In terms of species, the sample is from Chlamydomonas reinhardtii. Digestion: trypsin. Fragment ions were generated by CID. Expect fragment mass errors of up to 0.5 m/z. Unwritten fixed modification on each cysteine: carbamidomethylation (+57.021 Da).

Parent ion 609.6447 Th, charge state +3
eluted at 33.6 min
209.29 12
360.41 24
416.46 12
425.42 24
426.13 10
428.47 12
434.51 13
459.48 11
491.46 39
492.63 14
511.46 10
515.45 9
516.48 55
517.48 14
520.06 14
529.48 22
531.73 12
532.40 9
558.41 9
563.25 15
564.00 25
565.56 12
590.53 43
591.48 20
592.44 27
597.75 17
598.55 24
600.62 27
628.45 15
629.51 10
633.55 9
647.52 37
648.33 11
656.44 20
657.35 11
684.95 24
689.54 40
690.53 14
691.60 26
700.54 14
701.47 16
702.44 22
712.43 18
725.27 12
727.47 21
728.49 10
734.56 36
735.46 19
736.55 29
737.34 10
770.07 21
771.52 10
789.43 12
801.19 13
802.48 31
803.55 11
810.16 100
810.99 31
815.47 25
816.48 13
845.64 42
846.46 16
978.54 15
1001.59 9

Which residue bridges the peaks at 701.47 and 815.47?
They sit 114.00 apart, and that matches asparagine (N) (residue mass 114.04).

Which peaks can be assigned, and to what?
209.29 b2 | 425.42 b8 2+ | 428.47 y4 | 491.46 y14 3+ | 515.45 y5 | 558.41 y10 2+ | 700.54 b13 2+ | 701.47 y7 | 712.43 b7 | 736.55 y14 2+ | 810.16 y15 2+ | 815.47 y8 | 816.48 y8 13C | 845.64 y16 2+ | 978.54 y9

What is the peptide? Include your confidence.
{"HAFGLGEHYNSVSPLAK": "99%"}

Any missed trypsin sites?
Zero missed sites.

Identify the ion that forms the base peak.
Identity of m/z 810.16: y15 2+ - the last 15 residues (FGLGEHYNSVSPLAK), charge 2+.

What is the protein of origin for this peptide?
OTU domain-containing protein (CHLRE_01g028550v5, A0A2K3E6J5), residues 354 to 370.

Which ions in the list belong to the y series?
y4, y5, y7, y8, y9, y10, y14, y15 and y16.